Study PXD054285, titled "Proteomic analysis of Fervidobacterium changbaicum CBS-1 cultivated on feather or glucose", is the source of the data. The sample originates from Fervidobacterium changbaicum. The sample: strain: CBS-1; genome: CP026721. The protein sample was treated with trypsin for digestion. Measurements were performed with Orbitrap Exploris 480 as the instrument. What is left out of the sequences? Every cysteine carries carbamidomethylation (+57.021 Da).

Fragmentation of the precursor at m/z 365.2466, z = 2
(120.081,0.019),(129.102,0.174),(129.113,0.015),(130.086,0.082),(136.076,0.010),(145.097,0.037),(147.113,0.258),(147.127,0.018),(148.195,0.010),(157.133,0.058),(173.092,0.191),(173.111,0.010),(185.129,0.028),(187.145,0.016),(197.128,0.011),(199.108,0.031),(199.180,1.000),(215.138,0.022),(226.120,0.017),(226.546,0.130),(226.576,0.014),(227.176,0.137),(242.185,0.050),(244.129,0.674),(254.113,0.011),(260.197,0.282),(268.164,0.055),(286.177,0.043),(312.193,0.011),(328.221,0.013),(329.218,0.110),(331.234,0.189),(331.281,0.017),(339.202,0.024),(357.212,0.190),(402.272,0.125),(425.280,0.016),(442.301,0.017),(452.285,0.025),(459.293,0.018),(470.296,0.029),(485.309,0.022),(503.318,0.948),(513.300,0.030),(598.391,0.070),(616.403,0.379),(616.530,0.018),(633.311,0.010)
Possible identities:
1) IITAALK (0.99)
PTMs: none
Calculated monoisotopic mass: 728.4796 Da
Mass error: -1.3 ppm
Cleavages seen: 6 of 6
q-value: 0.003
From protein: Peptide ABC transporter substrate-binding protein (CBS1_06675, A0ABX5QSF3)
Residues: 426-432
Measured neutral mass: 728.479 Da
Cleavage: one end was not made by the enzyme
Fragment ions:
(120.081,0.019) n/a,(129.102,0.174) y(1)-H2O,(129.113,0.015) n/a,(130.086,0.082) y(1)-NH3,(136.076,0.010) n/a,(145.097,0.037) int. TA-CO,(147.113,0.258) y(1),(147.127,0.018) n/a,(148.195,0.010) n/a,(157.133,0.058) int. AL-CO,(173.092,0.191) int. TA,(173.111,0.010) n/a,(185.129,0.028) int. AL,(187.145,0.016) int. IT-CO,(197.128,0.011) int. IT-H2O,(199.108,0.031) n/a,(199.180,1.000) a(2),(215.138,0.022) int. IT,(226.120,0.017) int. TAA-H2O,(226.546,0.130) n/a,(226.576,0.014) n/a,(227.176,0.137) b(2),(242.185,0.050) y(2)-H2O,(244.129,0.674) int. TAA,(254.113,0.011) n/a,(260.197,0.282) y(2),(268.164,0.055) int. ITA-H2O,(286.177,0.043) int. ITA,(312.193,0.011) n/a,(328.221,0.013) b(3),(329.218,0.110) n/a,(331.234,0.189) y(3),(331.281,0.017) n/a,(339.202,0.024) n/a,(357.212,0.190) int. ITAA,(402.272,0.125) y(4),(425.280,0.016) n/a,(442.301,0.017) a(5),(452.285,0.025) b(5)-H2O,(459.293,0.018) n/a,(470.296,0.029) b(5),(485.309,0.022) y(5)-H2O,(503.318,0.948) y(5),(513.300,0.030) n/a,(598.391,0.070) y(6)-H2O,(616.403,0.379) y(6),(616.530,0.018) n/a,(633.311,0.010) n/a